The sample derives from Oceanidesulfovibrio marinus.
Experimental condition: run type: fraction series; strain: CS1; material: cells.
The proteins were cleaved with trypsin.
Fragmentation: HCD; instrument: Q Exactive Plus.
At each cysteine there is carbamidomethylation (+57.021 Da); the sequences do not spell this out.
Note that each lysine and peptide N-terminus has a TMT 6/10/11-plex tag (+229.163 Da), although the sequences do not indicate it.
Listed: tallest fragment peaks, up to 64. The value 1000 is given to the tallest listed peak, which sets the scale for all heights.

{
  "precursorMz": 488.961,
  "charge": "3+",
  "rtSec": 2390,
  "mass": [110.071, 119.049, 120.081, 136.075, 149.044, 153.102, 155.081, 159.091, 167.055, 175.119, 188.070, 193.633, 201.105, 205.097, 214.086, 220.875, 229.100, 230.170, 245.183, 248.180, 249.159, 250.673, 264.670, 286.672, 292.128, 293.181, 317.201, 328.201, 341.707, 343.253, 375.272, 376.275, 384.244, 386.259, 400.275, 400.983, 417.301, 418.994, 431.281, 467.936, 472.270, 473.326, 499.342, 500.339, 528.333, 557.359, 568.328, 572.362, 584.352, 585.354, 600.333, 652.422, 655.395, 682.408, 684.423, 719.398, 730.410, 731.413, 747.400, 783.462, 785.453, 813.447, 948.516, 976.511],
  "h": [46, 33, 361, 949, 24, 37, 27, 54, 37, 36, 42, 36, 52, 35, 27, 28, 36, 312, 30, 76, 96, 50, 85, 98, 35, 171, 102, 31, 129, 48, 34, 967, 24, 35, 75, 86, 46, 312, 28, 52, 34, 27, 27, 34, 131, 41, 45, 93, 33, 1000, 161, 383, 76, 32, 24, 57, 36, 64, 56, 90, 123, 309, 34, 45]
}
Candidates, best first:
1) LGQGPMYLK, probability 99%
Modified residues: only the fixed ones
Chemical formula: C62[13C]8H115N13[15N]2O16S
Monoisotopic mass: 1463.8576 Da
Intensity explained: 62%
Backbone bonds with an ion: 8 of 8
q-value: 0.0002
Source protein: Helix-turn-helix transcriptional regulator (DQK91_01655, A0A6P1ZLK0)
Location: 64-72
Protein's organism: Oceanidesulfovibrio marinus
Precursor neutral mass: 1463.861 Da
Stretches of unproven order: none
Ion assignments:
- imm Y, 136.075
- GP internal, 155.081
- PM-28 internal, 201.105
- PM internal, 229.100
- tag ion, 230.170
- y(2)^2+, 245.183
- b(1), 343.253
- y(1), 376.275
- b(2), 400.275
- a(3), 500.339
- b(3), 528.333
- a(4), 557.359
- b(4)-17, 568.328
- b(4), 585.354
- y(3), 652.422
- b(5), 682.408
- y(4), 783.462
- a(6), 785.453
- b(6), 813.447
- a(7), 948.516
- b(7), 976.511